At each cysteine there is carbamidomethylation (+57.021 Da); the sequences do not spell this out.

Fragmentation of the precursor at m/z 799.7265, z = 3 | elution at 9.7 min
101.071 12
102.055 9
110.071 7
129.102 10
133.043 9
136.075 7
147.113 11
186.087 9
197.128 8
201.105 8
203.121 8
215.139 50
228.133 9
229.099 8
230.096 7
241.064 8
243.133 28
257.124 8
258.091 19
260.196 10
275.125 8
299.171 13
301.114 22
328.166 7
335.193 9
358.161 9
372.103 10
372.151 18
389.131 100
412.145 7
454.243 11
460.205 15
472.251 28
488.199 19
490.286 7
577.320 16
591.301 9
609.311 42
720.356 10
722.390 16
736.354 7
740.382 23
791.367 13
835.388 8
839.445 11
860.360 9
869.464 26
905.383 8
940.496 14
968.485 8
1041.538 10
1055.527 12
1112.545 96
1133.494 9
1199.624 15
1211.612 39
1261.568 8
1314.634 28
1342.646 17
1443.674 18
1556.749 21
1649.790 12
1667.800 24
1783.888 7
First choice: LEDGQAVQLEDGTTAFIHHTSK
Estimated probability: 0.99
Molecular formula: C103H161N29O37
Calculated mass: 2396.1608 Da
Error: -1.3 ppm
Peak annotations:
101.071 12 imm. Q
102.055 9 imm. E
110.071 7 imm. H
129.102 10 y1-H2O
133.043 9 ?
136.075 7 ?
147.113 11 y1
186.087 9 ?
197.128 8 ?
201.105 8 ?
203.121 8 ?
215.139 50 a2
228.133 9 ?
229.099 8 ?
230.096 7 ?
241.064 8 ?
243.133 28 b2
257.124 8 GQA internal
258.091 19 ?
260.196 10 ?
275.125 8 ?
299.171 13 QAV internal
301.114 22 DGQ internal
328.166 7 ?
335.193 9 y3
358.161 9 b3
372.103 10 ?
372.151 18 DGQA internal
389.131 100 ?
412.145 7 ?
454.243 11 y4-H2O
460.205 15 ?
472.251 28 y4
488.199 19 ?
490.286 7 ?
577.320 16 ?
591.301 9 y5-H2O
609.311 42 y5
720.356 10 ?
722.390 16 y6
736.354 7 ?
740.382 23 ?
791.367 13 ?
835.388 8 ?
839.445 11 ?
860.360 9 ?
869.464 26 y7
905.383 8 ?
940.496 14 y8
968.485 8 ?
1041.538 10 y9
1055.527 12 ?
1112.545 96 ?
1133.494 9 ?
1199.624 15 y11
1211.612 39 ?
1261.568 8 ?
1314.634 28 y12
1342.646 17 ?
1443.674 18 y13
1556.749 21 y14
1649.790 12 ?
1667.800 24 y15-NH3
1783.888 7 y16

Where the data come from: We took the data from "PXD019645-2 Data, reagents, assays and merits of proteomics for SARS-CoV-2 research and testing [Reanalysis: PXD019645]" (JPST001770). Proteolysis: trypsin. Data were collected on Orbitrap Fusion Lumos.